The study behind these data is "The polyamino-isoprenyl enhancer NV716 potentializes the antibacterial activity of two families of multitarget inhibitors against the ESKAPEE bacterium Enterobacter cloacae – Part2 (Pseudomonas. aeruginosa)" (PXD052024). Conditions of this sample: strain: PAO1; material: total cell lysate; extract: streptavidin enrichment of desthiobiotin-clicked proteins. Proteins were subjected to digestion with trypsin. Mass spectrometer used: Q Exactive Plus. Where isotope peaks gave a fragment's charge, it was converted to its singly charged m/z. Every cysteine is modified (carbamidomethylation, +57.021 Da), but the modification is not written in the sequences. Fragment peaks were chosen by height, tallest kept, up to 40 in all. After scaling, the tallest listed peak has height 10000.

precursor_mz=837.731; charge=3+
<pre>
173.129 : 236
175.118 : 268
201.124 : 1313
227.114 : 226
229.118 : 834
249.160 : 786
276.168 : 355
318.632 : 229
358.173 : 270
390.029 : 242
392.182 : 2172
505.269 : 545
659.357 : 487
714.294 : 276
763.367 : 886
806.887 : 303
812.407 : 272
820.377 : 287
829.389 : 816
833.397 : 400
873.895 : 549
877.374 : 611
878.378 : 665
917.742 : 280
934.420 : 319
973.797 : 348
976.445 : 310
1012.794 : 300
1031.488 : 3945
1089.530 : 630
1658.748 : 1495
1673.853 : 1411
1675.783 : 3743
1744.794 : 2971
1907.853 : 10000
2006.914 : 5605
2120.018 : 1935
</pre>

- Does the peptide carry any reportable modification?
  No, none to report.

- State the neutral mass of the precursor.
  The neutral mass is 2510.171 Da, from (m/z − 1.00728) × 3.

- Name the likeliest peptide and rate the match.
  * DIYLVYSPEREDPGNPNFETR, firm

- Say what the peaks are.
  175.118 y1, 276.168 y2, 763.367 y6, 934.420 y8, 1031.488 y9, 829.389 y14++, 1744.794 y15, 1907.853 y16, 2006.914 y17, 2120.018 y18, 229.118 b2, 392.182 b3, 505.269 b4, 820.377 y14-H2O++, 201.124 a2

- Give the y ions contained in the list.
  y1, y2, y6, y8, y9, y14, y15, y16, y17 and y18.

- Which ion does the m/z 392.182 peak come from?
  The signal at m/z 392.182 corresponds to b3, namely the first 3 residues (DIY), charge 1+.